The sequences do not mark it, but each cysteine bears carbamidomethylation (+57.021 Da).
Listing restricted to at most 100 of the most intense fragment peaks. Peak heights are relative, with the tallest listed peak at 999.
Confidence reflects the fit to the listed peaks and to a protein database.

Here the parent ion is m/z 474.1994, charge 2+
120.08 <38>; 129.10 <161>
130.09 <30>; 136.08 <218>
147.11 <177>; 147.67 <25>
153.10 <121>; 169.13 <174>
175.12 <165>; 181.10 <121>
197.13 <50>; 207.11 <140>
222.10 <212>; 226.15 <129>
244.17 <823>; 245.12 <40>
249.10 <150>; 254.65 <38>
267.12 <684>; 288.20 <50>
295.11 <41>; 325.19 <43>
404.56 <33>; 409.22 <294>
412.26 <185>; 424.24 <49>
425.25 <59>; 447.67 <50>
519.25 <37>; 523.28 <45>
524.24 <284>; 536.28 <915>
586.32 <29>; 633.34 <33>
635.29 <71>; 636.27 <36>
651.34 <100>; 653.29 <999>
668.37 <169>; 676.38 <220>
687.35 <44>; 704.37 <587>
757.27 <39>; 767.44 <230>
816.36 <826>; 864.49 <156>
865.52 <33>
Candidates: {"MYEDFSR": 0.99}
Elemental formula: C41H58N10O14S; Calculated mass: 946.3855 Da; Mass error: -1.3 ppm; Matched intensity: 39%; Cleavages seen: 5 of 6; Observed mass: 946.384 Da; Order not shown by the fragments: F5-S6
Fragment matches: 120.08 = F immonium | 136.08 = Y immonium | 175.12 = y1 | 245.12 = y2-NH3 | 267.12 = a2 | 295.11 = b2 | 409.22 = y3 | 524.24 = y4 | 653.29 = y5 | 816.36 = y6

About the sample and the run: Species in the dataset: Spodoptera frugiperda and Trichoplusia ni. The sample: strain: High Five; material: cells; extract: tryptic peptides, high pH reversed-phase prefractionated; method: MaxQuant Andromeda peak list, HCD FTMS. Digestion enzyme: trypsin. The software merged each recognised isotope cluster into one peak at charge 1.